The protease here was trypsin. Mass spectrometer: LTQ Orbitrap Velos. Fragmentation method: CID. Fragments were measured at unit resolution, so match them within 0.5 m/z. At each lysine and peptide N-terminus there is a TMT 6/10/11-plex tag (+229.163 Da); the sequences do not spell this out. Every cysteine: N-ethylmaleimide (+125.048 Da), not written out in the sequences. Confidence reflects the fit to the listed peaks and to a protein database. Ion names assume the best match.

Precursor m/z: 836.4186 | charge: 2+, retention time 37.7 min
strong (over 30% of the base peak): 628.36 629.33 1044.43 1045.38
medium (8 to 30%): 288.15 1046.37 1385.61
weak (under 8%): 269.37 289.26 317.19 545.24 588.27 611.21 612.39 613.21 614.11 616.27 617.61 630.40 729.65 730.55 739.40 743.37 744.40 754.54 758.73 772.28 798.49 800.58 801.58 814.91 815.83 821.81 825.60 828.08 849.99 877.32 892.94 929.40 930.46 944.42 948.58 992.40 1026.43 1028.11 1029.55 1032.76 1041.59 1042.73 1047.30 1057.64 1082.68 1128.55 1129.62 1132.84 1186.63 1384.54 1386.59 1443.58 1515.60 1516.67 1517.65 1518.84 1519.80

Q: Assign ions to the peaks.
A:
288.15 → y2 +LR
628.36 → y5 +PQD
545.24 → b2 +SC
616.27 → b3 +A
929.40 → b6 +LAE
1044.43 → b7 +D
1384.54 → b10 +PQD

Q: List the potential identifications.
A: SCALAEDPQDLR
Match probability: 99%
Other possibilities: none

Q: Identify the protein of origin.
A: Cell division cycle and apoptosis regulator protein 1 (Ccar1, Q8CH18), residues 461 to 472.

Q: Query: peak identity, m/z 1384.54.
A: Identity of m/z 1384.54: b10 - the first 10 residues (SCALAEDPQD), charge 1+.

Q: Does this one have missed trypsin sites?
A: None present.